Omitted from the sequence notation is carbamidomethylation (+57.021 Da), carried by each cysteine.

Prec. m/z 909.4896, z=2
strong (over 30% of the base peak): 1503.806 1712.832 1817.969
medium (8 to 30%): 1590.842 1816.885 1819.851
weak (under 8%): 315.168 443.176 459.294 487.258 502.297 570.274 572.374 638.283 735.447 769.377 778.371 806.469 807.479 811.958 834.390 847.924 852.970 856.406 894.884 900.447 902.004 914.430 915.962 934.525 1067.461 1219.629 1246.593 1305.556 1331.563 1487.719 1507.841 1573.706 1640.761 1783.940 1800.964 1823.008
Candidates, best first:
  NLSPEEK(hib)QAYIQLAK | 90%
Calculated mass: 1816.9571 Da | Bond coverage: 8 of 14 | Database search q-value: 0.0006 | From protein: Transcription factor A, mitochondrial (Tfam, P40630) | Protein positions: 190-204
Ions assigned:
1817.969 → prec
1503.806 → y12
1590.842 → y13
735.447 → y6
572.374 → y5
769.377 → internal PEEK(hib)QA
570.274 → internal PEEK(hib)
934.525 → y8
1246.593 → b10
459.294 → y4
806.469 → y7
1487.719 → b12
315.168 → b3
443.176 → internal SPEE

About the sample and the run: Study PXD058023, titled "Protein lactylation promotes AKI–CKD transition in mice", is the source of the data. Sample species: Mus musculus. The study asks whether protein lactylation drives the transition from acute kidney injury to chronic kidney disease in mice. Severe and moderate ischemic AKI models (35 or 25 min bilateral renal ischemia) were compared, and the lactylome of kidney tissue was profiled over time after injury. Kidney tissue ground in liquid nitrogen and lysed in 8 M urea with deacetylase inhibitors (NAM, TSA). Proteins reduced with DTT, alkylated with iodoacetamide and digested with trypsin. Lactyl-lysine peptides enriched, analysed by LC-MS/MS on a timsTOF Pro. Sample details: material: kidney. The protease used was trypsin. Instrument of acquisition: timsTOF Pro. The software merged each recognised isotope cluster into one peak at charge 1.